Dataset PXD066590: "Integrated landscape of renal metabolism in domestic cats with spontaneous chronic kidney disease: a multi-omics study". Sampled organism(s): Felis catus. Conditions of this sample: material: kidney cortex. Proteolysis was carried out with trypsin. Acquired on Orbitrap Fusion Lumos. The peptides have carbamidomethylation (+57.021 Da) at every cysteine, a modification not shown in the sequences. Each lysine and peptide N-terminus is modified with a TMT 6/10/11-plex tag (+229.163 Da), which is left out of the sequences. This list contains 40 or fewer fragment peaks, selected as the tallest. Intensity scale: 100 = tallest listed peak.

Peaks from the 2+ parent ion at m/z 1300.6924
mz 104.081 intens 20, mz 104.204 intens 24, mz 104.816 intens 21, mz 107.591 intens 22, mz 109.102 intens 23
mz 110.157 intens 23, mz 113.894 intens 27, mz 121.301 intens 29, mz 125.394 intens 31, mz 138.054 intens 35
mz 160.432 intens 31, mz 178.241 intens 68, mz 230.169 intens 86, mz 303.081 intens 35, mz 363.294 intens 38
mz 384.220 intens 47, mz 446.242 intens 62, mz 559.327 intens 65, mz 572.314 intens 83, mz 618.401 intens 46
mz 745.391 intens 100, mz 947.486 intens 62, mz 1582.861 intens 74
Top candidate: ESLADTTAPSLINIMIEPQATR (prob. 90%)
Elemental formula: C109[13C]4H191N28[15N]O38S | Theoretical neutral mass: 2599.3730 Da | Share of listed intensity explained: 51% | Cleavages seen: 6 of 21 | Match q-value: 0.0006 | From protein: 2-hydroxyacyl-CoA lyase (HACL1, A0ABI7ZXF7) | Protein positions: 547-568 | Taxon: Felis catus
What each peak is: {"y5": 572.314, "y14": 1582.861, "b2": 446.242, "b3": 559.327, "b5": 745.391, "b7": 947.486, "intact tag": 230.169}